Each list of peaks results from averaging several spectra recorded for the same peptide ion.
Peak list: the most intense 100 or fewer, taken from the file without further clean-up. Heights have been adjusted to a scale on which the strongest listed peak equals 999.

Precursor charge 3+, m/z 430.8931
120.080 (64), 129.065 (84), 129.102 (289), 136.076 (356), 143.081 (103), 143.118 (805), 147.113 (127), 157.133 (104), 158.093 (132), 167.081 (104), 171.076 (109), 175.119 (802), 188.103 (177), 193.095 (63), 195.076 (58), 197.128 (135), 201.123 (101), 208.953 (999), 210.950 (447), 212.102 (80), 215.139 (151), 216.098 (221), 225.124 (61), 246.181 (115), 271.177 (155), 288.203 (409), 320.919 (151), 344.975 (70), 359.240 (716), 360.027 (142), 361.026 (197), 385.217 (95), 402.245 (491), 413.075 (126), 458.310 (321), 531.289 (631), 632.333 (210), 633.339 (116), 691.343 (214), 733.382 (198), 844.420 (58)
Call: NTLTQTTENLR
P(correct): 0.99
Chemical formula: C52H91N17O21
Explained intensity: 37%
Assigned peaks: 175.12 -> y1 | 288.20 -> y2 | 402.25 -> y3 | 531.29 -> y4 | 632.33 -> y5 | 733.38 -> y6 | 216.10 -> b2 | 158.09 -> y1-NH3 | 271.18 -> y2-NH3 | 385.22 -> y3-NH3 | 844.42 -> y7-NH3 | 188.10 -> a2 | 633.34 -> y5 13C

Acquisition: This one is from Homo sapiens. The fragmentation method was HCD.